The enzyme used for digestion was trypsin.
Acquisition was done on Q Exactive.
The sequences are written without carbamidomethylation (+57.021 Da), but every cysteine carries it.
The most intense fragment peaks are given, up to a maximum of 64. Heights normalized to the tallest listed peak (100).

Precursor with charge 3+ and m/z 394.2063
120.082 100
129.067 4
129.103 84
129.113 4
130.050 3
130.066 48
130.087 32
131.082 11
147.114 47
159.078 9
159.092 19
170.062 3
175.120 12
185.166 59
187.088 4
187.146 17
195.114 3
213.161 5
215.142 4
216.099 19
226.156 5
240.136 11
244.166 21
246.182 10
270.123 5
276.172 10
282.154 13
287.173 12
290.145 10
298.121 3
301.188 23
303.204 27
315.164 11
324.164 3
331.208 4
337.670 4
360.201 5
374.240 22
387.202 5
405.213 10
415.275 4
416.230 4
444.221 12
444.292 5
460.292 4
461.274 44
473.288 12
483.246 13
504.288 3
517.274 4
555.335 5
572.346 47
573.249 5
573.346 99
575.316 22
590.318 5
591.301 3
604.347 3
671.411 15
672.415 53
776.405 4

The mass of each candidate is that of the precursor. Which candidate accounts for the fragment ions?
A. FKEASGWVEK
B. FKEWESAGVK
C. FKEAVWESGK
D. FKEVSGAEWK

Final answer: B, FKEWESAGVK. Matching b and y ions: 5 for A, 11 for B, 6 for C and 6 for D.

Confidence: 99%
Fragment assignments: 147.114 [y1], 246.182 [y2], 303.204 [y3], 374.240 [y4], 461.274 [y5], 590.318 [y6], 776.405 [y7], 517.274 [y9^2], 276.172 [b2], 405.213 [b3], 591.301 [b4], 129.103 [y1-H2O], 130.087 [y1-NH3], 444.221 [y8-H2O^2], 387.202 [b3-H2O], 216.099 [int SAG], 120.082 [immonium F], 159.092 [immonium W]